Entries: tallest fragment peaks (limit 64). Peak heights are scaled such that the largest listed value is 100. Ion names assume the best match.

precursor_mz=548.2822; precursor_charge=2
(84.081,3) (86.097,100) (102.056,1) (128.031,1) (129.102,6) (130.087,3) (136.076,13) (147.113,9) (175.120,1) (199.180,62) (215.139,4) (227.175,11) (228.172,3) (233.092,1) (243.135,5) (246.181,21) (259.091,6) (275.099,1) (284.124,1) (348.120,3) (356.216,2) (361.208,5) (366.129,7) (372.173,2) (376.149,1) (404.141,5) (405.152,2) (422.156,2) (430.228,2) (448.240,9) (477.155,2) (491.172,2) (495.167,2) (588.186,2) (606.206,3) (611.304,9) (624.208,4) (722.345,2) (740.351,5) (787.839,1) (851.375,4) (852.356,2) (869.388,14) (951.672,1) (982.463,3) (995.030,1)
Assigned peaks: 147.113 -> y1 +K, 246.181 -> y2 +V, 361.208 -> y3 +D, 448.240 -> y4 +S, 611.304 -> y5 +Y, 740.351 -> y6 +E, 869.388 -> y7 +E, 982.463 -> y8 +I, 227.175 -> b2 +II, 356.216 -> b3 +E, 129.102 -> y1-H2O, 130.087 -> y1-NH3, 228.172 -> y2-H2O, 430.228 -> y4-H2O, 851.375 -> y7-H2O, 852.356 -> y7-NH3, 199.180 -> a2, 215.139 -> int(IE-CO), 243.135 -> int(IE), 259.091 -> int(EE), 348.120 -> int(YSD-H2O), 366.129 -> int(YSD), 422.156 -> int(EEY), 84.081 -> Imm-K-NH3, 86.097 -> Imm-L/I, 102.056 -> Imm-E, 136.076 -> Imm-Y
Rank 1: IIEEYSDVK 99%
Mods: none
Precursor mass error: +0.3 ppm
Intensity explained: 90%
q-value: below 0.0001
Source protein: UDP-N-acetylglucosamine 2-epimerase (non-hydrolyzing) (cps4I, A0A0H2UNF3)
Location: 224-232
Species: Streptococcus pneumoniae
Stretches of unproven order: none

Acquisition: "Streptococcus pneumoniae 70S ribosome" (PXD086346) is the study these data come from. The origin of the sample is Streptococcus pneumoniae TIGR4. Sample details: strain: TIGR4; material: purified 70S ribosome; extract: in-gel trypsin digest, three gel slices. Digestion was done with trypsin. Spectrometer: Q Exactive HF.